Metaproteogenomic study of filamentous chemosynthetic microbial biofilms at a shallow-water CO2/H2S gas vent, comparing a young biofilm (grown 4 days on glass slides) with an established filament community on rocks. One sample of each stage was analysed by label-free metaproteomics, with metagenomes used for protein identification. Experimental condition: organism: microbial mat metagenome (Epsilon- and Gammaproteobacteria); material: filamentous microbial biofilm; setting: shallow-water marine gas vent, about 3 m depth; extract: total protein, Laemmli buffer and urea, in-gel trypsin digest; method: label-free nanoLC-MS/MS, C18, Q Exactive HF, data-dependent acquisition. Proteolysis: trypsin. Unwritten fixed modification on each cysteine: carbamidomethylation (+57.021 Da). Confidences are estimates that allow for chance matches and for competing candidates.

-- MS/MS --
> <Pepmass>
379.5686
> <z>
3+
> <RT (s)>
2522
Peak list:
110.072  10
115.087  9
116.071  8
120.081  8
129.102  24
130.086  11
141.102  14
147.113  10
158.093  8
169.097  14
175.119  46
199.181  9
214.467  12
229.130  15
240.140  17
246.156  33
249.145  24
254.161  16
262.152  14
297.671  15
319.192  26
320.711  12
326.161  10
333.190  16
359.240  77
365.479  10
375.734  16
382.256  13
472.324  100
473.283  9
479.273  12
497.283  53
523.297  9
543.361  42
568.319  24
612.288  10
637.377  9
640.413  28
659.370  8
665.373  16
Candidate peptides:
- RPKDPALIAR [99%]
PTMs: none
Formula: C50H89N17O13
Monoisotopic mass: 1135.6826 Da
Mass error: +1.2 ppm
Share of listed intensity explained: 72%
Bonds covered: 8 of 9
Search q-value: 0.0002
Neutral mass: 1135.684 Da
Order taken from the database: R1-P2
Annotated peaks:
141.102 → int(PA-CO)
158.093 → y1-NH3+
169.097 → int(PA)
175.119 → y1+
229.130 → y2-NH3+
240.140 → b4-H2O++
246.156 → y2+
249.145 → b4++
254.161 → b2+
297.671 → b5++
320.711 → y6++
333.190 → b6++
359.240 → y3+
382.256 → b3+
472.324 → y4+
473.283 → b9-NH3++
479.273 → b4-H2O+
497.283 → b4+
543.361 → y5+
637.377 → a6+
640.413 → y6+
665.373 → b6+